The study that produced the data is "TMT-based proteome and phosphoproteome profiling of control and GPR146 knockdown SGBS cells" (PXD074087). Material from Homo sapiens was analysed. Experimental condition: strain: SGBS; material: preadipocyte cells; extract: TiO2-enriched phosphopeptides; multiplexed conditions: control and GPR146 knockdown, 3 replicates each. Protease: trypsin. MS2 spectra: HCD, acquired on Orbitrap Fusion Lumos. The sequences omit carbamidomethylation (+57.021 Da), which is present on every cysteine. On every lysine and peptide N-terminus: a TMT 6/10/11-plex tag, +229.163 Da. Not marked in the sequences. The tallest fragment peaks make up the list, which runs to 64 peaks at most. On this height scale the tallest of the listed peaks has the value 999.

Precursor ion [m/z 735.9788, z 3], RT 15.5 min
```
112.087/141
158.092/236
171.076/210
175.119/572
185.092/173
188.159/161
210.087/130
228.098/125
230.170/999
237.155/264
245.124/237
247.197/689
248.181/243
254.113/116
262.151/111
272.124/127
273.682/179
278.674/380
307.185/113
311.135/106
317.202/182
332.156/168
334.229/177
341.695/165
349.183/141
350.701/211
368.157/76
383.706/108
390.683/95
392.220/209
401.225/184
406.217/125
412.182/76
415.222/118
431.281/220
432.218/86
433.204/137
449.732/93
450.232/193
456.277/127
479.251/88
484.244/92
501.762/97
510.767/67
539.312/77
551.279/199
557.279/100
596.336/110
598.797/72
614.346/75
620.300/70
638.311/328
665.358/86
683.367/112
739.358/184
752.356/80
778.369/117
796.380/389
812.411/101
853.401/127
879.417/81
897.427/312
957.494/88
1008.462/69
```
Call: SRT[Phospho]GSES[Phospho]SQTGTSTTSSR 45%; SRT[Phospho]GSESS[Phospho]QTGTSTTSSR 40%; SRT[Phospho]GS[Phospho]ESSQTGTSTTSSR 5%
Protein: Eukaryotic translation initiation factor 4B (EIF4B, P23588)
Taxon: Homo sapiens
Fragment matches for the leading candidate:
- imm(R-NH3), 112.09
- y_1-NH3, 158.09
- y_1, 175.12
- cleaved tag, 230.17
- b_2^2, 237.16
- y_2-NH3, 245.12
- y_2, 262.15
- b_3-H3PO4^2, 278.67
- b_4-H3PO4^2, 307.19
- b_1, 317.20
- y_3-NH3, 332.16
- y_3, 349.18
- b_5-H3PO4^2, 350.70
- b_5-H2O^2, 390.68
- b_6-H3PO4^2, 415.22
- y_4-H2O, 432.22
- y_4-NH3, 433.20
- y_4, 450.23
- b_2-NH3, 456.28
- y_5, 551.28
- y_6-H2O, 620.30
- y_6, 638.31
- y_7, 739.36
- y_8-H2O, 778.37
- y_8, 796.38
- y_9-H2O, 879.42
- y_9, 897.43
- y_10-NH3, 1008.46